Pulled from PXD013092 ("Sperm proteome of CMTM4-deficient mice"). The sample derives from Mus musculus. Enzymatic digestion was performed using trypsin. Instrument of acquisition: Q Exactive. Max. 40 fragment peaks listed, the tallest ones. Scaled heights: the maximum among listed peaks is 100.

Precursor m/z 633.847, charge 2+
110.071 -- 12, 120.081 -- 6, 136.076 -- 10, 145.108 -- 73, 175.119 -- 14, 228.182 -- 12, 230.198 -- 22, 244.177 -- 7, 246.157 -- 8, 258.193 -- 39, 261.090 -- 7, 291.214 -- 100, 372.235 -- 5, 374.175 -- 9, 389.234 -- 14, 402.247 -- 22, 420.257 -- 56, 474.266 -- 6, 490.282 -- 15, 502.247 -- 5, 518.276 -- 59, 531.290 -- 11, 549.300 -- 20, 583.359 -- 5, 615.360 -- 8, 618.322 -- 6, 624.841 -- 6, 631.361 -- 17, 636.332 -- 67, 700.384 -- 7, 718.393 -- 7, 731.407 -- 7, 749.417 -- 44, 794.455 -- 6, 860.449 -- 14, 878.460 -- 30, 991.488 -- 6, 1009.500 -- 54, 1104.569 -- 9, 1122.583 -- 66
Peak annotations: 145.11 whole tag, 230.20 a1, 258.19 b1, 261.09 int(ME), 291.21 y1, 374.18 int(MEL), 389.23 b2, 402.25 y2-H2O, 420.26 y2, 490.28 a3, 518.28 b3, 531.29 y3-H2O, 549.30 y3, 618.32 y4-H2O, 624.84 parent-H2O++, 631.36 b4, 636.33 y4, 700.38 b5-H2O, 718.39 b5, 731.41 y5-H2O, 749.42 y5, 860.45 y6-H2O, 878.46 y6, 991.49 y7-H2O, 1009.50 y7
Candidate: [iTRAQ4plex]-LMELSEEK[iTRAQ4plex] - confident
Modifications: an iTRAQ 4-plex tag on the N-terminus and an iTRAQ 4-plex tag on K8
Molecular formula: C49[13C]6H95N11[15N]2O18S
Share of listed intensity explained: 80%
Cleavages seen: 7 of 7
Protein: Coiled-coil domain-containing protein 40 (Ccdc40, Q8BI79)
Organism: Mus musculus